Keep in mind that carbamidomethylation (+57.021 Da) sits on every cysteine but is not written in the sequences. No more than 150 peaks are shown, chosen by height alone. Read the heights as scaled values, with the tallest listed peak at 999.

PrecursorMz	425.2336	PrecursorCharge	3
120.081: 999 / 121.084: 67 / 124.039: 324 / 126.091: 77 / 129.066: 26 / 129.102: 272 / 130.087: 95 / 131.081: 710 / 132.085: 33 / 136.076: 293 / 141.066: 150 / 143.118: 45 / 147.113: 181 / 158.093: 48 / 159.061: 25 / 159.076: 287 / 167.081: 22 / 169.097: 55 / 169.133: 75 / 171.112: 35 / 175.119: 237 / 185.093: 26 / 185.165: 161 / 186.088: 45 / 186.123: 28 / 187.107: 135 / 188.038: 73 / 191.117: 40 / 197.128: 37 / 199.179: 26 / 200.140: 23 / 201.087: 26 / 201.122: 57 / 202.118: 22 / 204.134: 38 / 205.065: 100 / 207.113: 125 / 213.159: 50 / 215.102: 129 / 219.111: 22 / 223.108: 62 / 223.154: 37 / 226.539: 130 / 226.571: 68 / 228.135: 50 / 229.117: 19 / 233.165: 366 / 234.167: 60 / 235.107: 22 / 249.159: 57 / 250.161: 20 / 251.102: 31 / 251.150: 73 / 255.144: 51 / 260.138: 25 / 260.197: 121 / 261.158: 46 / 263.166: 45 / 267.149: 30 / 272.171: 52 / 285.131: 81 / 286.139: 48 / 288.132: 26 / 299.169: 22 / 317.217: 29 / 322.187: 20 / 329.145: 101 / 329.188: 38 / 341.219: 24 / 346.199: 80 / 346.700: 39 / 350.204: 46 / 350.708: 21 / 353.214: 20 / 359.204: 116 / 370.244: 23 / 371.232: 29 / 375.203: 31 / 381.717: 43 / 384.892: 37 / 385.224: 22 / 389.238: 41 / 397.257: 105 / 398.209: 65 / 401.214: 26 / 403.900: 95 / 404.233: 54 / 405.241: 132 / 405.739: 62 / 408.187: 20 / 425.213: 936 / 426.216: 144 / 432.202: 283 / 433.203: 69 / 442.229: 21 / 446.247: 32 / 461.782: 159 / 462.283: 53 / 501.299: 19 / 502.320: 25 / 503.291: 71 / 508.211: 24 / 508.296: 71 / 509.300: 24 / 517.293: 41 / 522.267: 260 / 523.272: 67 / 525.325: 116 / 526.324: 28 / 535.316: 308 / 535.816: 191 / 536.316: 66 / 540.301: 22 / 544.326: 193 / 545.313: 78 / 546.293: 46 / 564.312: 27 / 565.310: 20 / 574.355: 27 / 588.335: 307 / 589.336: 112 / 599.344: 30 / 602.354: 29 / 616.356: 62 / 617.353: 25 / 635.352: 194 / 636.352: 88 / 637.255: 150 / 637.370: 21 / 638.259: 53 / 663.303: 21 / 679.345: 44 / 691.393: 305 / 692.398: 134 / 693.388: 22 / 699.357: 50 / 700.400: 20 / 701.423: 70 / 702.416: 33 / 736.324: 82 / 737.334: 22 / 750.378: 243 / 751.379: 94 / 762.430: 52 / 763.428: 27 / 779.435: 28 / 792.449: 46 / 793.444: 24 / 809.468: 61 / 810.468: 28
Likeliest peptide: GM(+15.99)FINAVPRPR - 99%
Calculated mass: 1272.6761 Da
Explained intensity: 24%
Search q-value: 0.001
Taxon: Fervidobacterium pennivorans
Observed mass: 1272.679 Da
Peak labels: 120.081: imm. F; 121.084: imm. F iso1; 141.066: b2-CH4SO+; 158.093: y1-NH3+; 175.119: y1+; 205.065: b2+; 255.144: y2-NH3+; 263.166: y4++; 272.171: y2+; 288.132: b3-CH4SO+; 299.169: internal INA; 375.203: internal FIN; 403.900: precursor-CH4SO+++; 404.233: precursor-CH4SO+++ iso1; 405.241: y7++; 405.739: y7++ iso1; 461.782: y8++; 462.283: y8++ iso1; 508.296: y4-NH3+; 509.300: y4-NH3+ iso1; 525.325: y4+; 526.324: y4+ iso1; 535.316: y9++; 535.816: y9++ iso1; 536.316: y9++ iso2; 792.449: y7-NH3+; 809.468: y7+; 810.468: y7+ iso1

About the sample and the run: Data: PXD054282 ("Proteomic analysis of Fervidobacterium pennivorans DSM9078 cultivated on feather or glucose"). The sample was obtained from Fervidobacterium pennivorans DSM 9078. Conditions of this sample: strain: DSM 9078; genome: CP003260. The enzyme used for digestion was trypsin. Data were collected on Orbitrap Exploris 480.